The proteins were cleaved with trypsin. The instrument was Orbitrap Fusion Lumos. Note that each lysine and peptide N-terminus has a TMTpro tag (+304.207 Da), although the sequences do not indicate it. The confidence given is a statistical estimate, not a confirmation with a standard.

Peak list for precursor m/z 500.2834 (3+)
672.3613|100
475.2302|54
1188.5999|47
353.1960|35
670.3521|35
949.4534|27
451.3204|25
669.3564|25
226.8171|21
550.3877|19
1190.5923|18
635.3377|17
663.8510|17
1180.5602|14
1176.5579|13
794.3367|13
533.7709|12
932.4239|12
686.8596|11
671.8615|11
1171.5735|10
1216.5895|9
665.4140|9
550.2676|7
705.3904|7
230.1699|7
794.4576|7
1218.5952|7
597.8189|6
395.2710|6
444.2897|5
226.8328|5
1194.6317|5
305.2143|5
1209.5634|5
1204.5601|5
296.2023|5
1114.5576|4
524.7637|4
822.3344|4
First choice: REDEDVK, 98%
Modified residues: only the fixed ones; Calculated monoisotopic mass: 1497.8284 Da; Precursor error: -0.0 ppm; Explained intensity: 32%; Bond coverage: 4 of 6; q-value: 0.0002; Observed mass: 1497.828 Da; Residues the ladder does not order: R1-D3
Labelled peaks: 451.3204 is y1, 550.3877 is y2, 665.4140 is y3, 794.4576 is y4, 705.3904 is b3, 353.1960 is b3(2+), 949.4534 is b5, 475.2302 is b5(2+), 524.7637 is b6(2+), 932.4239 is b5-17, 305.2143 is whole tag